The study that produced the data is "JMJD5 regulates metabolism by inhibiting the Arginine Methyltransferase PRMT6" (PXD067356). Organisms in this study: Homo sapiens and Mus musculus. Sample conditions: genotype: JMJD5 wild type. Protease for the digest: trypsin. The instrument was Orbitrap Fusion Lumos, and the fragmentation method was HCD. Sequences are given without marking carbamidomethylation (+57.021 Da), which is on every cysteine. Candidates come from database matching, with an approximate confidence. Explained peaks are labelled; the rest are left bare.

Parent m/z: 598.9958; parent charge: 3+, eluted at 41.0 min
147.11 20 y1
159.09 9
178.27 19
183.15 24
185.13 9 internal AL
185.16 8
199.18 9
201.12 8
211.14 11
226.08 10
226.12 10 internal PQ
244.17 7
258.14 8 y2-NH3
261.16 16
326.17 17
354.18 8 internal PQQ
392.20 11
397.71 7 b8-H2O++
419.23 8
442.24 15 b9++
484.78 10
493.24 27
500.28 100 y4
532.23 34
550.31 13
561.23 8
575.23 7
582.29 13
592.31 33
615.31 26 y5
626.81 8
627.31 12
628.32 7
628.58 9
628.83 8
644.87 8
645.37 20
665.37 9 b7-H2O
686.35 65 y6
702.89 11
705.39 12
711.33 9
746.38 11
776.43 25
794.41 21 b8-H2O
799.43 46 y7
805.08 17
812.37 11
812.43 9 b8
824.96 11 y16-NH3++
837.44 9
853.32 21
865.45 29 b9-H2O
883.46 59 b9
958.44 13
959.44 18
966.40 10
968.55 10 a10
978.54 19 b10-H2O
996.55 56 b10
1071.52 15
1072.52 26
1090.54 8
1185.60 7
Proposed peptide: EGAVRGLEALLADPQQK, highly likely
Monoisotopic mass: 1793.9636 Da
Mass error: +1.1 ppm
Share of listed intensity explained: 47%
Source protein: Nucleolar protein 11 (NOL11, Q9H8H0)
Protein's organism: Homo sapiens